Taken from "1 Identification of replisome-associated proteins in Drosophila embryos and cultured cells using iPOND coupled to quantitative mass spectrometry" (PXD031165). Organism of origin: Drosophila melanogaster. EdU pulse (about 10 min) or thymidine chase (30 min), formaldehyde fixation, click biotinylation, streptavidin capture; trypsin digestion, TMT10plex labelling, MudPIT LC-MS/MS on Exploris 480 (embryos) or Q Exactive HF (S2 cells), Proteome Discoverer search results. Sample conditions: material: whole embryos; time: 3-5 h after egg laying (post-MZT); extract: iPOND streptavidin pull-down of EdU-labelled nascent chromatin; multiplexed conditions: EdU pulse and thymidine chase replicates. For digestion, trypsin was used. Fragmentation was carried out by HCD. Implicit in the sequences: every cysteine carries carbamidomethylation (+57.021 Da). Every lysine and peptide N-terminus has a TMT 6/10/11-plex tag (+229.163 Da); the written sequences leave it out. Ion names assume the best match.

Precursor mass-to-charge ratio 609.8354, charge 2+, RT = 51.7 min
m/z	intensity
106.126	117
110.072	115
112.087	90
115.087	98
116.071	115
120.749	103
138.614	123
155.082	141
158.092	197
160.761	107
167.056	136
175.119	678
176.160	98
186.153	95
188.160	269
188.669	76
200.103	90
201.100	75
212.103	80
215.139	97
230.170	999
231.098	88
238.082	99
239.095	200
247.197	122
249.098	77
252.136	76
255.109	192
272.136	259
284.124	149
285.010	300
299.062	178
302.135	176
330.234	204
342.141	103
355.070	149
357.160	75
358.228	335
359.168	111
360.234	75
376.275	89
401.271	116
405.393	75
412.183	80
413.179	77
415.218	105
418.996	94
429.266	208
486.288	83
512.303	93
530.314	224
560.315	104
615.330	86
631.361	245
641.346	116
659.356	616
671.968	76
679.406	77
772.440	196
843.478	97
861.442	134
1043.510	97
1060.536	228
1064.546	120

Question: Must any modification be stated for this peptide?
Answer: The answer is no.

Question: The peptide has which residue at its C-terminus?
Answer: Arginine (R).

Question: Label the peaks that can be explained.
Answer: 175.119 y1; 560.315 y5; 861.442 y8; 358.228 b1; 429.266 b2; 530.314 b3; 659.356 b4; 772.440 b5; 843.478 b6; 158.092 y1-17; 272.136 y2-17; 359.168 y3-17; 512.303 b3-18; 641.346 b4-18; 330.234 a1; 401.271 a2; 631.361 a4; 284.124 int ATE-18; 302.135 int ATE; 415.218 int ATEI; 112.087 immonium R-17; 230.170 intact tag

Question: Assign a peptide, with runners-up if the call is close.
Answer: QATEIASNR, almost certain, 99%

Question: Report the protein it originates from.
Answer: Suppressor of variegation 2-10, isoform I (Su(var)2-10, A1Z7P5), residues 213 to 221 (shared; other genes: 1).

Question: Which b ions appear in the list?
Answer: b1, b2, b3, b4, b5 and b6.

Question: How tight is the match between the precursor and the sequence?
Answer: -0.4 ppm, based on a calculated m/z of 609.8356.